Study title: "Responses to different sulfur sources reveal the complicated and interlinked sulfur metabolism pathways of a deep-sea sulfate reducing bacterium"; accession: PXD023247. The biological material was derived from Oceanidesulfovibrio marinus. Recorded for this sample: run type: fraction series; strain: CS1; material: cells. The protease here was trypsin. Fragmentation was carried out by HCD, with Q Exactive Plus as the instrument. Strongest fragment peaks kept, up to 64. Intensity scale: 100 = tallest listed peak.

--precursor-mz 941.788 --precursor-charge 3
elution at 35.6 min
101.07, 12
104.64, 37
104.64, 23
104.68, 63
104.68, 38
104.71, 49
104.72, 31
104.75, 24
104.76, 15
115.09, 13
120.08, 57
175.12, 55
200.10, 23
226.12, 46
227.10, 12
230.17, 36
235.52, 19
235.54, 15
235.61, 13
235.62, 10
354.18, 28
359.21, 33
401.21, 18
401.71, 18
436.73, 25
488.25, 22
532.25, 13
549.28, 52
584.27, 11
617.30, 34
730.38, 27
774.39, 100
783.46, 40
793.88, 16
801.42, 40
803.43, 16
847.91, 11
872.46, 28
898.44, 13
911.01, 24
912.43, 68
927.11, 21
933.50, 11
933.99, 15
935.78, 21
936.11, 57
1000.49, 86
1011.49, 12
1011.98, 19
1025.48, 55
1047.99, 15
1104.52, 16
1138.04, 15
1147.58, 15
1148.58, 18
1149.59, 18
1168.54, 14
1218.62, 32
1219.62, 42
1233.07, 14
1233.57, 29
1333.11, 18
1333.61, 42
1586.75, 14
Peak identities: 101.07 imm. Q, 120.08 imm. F, 175.12 y1, 200.10 int. AQ, 226.12 int. PQ, 227.10 int. PE, 230.17 intact tag, 354.18 int. PQQ, 359.21 b1, 488.25 b2, 532.25 y5-NH3, 549.28 y5, 617.30 b3, 730.38 b4, 774.39 y7, 801.42 b5, 872.46 b6, 935.78 parent-H2O³⁺, 936.11 parent-NH3³⁺, 1000.49 y9, 1011.98 y18²⁺, 1147.58 b8, 1148.58 b8+i, 1149.59 b8+2i, 1168.54 y21²⁺, 1218.62 b9, 1219.62 b9+i, 1233.07 y22²⁺, 1233.57 y22²⁺+i
Interpretation: [TMT6plex]-EEELAAQFAPQQTEPEPQPGGYR plus a sodium ion in place of a proton (+21.982 Da), site not determined, 90%
Measured neutral mass: 2822.342 Da